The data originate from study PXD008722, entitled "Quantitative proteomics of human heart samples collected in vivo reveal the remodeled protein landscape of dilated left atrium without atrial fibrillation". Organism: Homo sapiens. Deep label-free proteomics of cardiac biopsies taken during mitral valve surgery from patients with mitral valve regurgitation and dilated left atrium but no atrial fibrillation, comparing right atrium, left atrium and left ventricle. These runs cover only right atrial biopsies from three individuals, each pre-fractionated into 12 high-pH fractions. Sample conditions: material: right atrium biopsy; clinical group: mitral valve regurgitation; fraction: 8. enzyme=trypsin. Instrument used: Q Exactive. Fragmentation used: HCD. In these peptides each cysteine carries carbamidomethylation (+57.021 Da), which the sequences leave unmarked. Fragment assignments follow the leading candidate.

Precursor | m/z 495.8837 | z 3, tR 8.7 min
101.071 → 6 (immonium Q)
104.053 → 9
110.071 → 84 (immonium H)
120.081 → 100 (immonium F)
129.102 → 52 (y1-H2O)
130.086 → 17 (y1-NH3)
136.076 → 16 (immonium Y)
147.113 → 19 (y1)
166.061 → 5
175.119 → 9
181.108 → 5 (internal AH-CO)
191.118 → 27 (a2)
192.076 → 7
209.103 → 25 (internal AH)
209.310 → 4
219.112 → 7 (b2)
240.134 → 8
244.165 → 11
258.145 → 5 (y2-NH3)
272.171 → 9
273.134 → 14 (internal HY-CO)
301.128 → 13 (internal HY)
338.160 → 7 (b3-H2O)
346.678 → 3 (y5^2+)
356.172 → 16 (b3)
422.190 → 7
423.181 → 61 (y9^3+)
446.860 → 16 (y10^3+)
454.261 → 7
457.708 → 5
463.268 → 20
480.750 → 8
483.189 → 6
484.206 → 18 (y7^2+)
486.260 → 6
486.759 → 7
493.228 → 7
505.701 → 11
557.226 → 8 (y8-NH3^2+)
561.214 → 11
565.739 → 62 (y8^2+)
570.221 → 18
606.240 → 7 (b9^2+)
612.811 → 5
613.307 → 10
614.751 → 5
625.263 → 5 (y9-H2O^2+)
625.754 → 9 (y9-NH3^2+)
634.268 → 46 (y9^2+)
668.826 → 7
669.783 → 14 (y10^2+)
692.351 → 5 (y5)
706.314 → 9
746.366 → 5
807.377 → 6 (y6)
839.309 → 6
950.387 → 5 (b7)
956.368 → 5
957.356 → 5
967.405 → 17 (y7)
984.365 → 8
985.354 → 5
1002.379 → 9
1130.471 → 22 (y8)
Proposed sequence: FAHYCDRTCQK
Estimated confidence: 0.99
Modified residues: only the fixed ones
Monoisotopic mass: 1484.6289 Da
Precursor mass error: +0.2 ppm
Matched intensity: 74%
Cleavages seen: 9 of 10
Protein: Histone-lysine N-methyltransferase SMYD1 (SMYD1, Q8NB12)
Taxon: Homo sapiens